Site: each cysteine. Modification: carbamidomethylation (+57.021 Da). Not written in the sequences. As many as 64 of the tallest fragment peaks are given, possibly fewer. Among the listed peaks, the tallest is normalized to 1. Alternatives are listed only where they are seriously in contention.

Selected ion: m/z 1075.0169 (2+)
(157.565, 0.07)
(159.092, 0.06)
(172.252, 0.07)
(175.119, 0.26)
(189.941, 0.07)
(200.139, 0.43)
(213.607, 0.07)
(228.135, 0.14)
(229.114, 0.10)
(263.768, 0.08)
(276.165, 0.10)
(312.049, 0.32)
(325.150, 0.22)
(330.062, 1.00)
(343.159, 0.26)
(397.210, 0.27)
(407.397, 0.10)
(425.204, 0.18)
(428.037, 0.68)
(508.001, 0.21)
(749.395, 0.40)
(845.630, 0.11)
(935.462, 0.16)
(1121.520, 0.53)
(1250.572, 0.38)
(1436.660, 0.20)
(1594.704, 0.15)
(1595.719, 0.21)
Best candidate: QVDVLSAWEGEADCTVITR 99%
Formula: C91H145N25O33S
Backbone bonds with an ion: 10 of 18
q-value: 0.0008
Measured neutral mass: 2148.019 Da
Residues the ladder does not order: Q1-V2, V4-L5, S6-A7, G10-E11, A12-D13, C14-I17
Explained peaks:
| m/z | ion |
|---|---|
| 159.09 | W immonium |
| 175.12 | y1 |
| 200.14 | a2 |
| 228.14 | b2 |
| 276.17 | y2 |
| 325.15 | b3-18 |
| 343.16 | b3 |
| 425.20 | b4-17 |
| 749.40 | y6 |
| 935.46 | y8 |
| 1121.52 | y10 |
| 1250.57 | y11 |
| 1436.66 | y12 |
| 1594.70 | y14 |
| 1595.72 | y14+i |

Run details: Enzymatic digestion was performed using trypsin.